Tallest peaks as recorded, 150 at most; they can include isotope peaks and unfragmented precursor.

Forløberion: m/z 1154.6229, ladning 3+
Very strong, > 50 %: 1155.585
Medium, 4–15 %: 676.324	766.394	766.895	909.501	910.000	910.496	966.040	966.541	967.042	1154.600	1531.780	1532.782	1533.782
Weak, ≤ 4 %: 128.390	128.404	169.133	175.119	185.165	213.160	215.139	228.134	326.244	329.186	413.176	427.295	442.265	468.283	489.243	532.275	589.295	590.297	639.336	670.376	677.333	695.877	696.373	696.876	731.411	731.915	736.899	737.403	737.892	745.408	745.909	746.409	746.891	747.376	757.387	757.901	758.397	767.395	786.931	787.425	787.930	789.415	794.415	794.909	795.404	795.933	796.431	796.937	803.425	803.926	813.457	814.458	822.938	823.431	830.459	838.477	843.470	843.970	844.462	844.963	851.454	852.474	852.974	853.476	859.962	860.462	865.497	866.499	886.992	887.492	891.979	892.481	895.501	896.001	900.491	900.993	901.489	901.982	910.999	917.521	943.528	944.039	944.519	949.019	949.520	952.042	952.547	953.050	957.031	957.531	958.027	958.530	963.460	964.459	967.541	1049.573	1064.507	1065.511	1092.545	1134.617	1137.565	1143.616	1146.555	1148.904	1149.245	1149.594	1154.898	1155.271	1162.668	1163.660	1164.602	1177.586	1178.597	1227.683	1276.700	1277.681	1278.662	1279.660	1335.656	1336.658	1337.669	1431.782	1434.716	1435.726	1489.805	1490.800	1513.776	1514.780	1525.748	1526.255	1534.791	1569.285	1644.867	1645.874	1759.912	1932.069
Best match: LVLTGADKHNLNNVTLNIPVGTLTC(+71.04)ISGPSGSGK, probability 0.75
Precursor neutral mass: 3460.847 Da
Fragment annotation:
185.17,a2
213.16,b2
215.14,internal LT
228.13,internal NL
326.24,b3
427.30,b4
442.27,internal TLNI
468.28,internal PVGTL
532.28,y6
589.30,y7
590.30,y7 M+1
670.38,b7
676.32,y8
677.33,y8 M+1
695.88,b13++
696.37,b13++ M+1
696.88,b13++ M+2
736.90,b14-NH3++
737.40,b14-NH3++ M+1
745.41,b14++
745.91,b14++ M+1
746.41,b14++ M+2
757.39,y16-H2O++
766.39,y16++
766.90,y16++ M+1
767.40,y16++ M+2
786.93,b15-H2O++
787.43,b15-H2O++ M+1
787.93,b15-H2O++ M+2
789.42,y9
795.93,b15++
796.43,b15++ M+1
796.94,b15++ M+2
822.94,y17++
843.47,b16-H2O++
843.97,b16-NH3++
852.47,b16++
852.97,b16++ M+1
853.48,b16++ M+2
900.49,b17-H2O++
900.99,b17-NH3++
901.49,b17-NH3++ M+1
909.50,b17++
910.00,b17++ M+1
910.50,b17++ M+2
911.00,b17++ M+3
917.52,b9-H2O
957.03,b18-H2O++
957.53,b18-NH3++
958.03,b18-NH3++ M+1
958.53,b18-NH3++ M+2
963.46,y10
964.46,y10 M+1
966.04,b18++
966.54,b18++ M+1
967.04,b18++ M+2
967.54,b18++ M+3
1049.57,b10
1064.51,y11
1065.51,y11 M+1
1134.62,b22-NH3++
1162.67,b11
1177.59,y12
1178.60,y12 M+1
1276.70,b12
1335.66,y14
1336.66,y14 M+1
1337.67,y14 M+2
1434.72,y15
1435.73,y15 M+1
1489.81,b14
1490.80,b14 M+1
1513.78,y16-H2O
1514.78,y16-H2O M+1
1531.78,y16
1532.78,y16 M+1
1533.78,y16 M+2
1534.79,y16 M+3
1644.87,y17
1645.87,y17 M+1

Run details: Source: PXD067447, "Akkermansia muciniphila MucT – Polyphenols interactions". The sample was sourced from Akkermansia muciniphila ATCC BAA-835. Recorded for this sample: strain: MucT (ATCC BAA-835); material: cells; medium: basal medium; treatment: vehicle control; time: 12 h. Digested with trypsin. Spectra from Orbitrap Exploris 480, fragmentation method HCD.